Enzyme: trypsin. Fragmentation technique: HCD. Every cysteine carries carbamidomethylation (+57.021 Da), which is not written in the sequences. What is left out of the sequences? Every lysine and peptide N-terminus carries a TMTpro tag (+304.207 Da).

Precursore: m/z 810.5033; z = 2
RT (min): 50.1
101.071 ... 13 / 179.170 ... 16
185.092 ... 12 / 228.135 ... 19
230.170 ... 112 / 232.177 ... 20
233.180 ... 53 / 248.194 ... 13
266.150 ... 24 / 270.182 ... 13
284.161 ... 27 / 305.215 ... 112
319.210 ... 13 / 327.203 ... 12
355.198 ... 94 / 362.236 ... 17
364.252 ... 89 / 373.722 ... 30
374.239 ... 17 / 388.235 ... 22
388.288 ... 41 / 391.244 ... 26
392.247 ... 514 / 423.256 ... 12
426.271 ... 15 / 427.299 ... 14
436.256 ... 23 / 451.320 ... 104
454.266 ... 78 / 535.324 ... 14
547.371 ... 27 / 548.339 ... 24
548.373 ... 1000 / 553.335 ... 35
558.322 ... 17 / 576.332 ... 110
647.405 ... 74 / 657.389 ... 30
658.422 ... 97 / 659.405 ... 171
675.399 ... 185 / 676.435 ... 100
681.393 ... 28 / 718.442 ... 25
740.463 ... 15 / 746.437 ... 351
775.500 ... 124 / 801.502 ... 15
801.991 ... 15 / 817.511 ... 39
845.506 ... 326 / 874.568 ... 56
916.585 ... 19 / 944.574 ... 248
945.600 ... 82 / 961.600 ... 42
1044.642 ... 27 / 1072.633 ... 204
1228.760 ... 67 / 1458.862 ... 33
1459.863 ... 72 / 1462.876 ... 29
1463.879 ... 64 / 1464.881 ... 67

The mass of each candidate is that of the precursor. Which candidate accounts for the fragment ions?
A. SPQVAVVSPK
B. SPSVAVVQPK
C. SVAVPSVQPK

B (SPSVAVVQPK).

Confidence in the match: very high, 99%
Ions assigned: imm(Q) (101.071), internal-PS (185.092), internal-VQ (228.135), internal-PSV-H2O (266.150), internal-VAV (270.182), internal-PSV (284.161), intact tag (305.215), internal-VVQ (327.203), internal-PSVA (355.198), a1 (364.252), b1 (392.247), y1 (451.320), internal-PSVAV (454.266), a3 (548.339), y2 (548.373), internal-PSVAVV (553.335), b3-H2O (558.322), b3 (576.332), a4 (647.405), b4-H2O (657.389), y3-H2O (658.422), y3-NH3 (659.405), b4 (675.399), y3 (676.435), a5 (718.442), b5 (746.437), y4 (775.500), prec-H2O^2+ (801.502), prec-NH3^2+ (801.991), a6 (817.511), b6 (845.506), y5 (874.568), a7 (916.585), b7 (944.574), y6 (945.600), a8 (1044.642), b8 (1072.633), y9 (1228.760)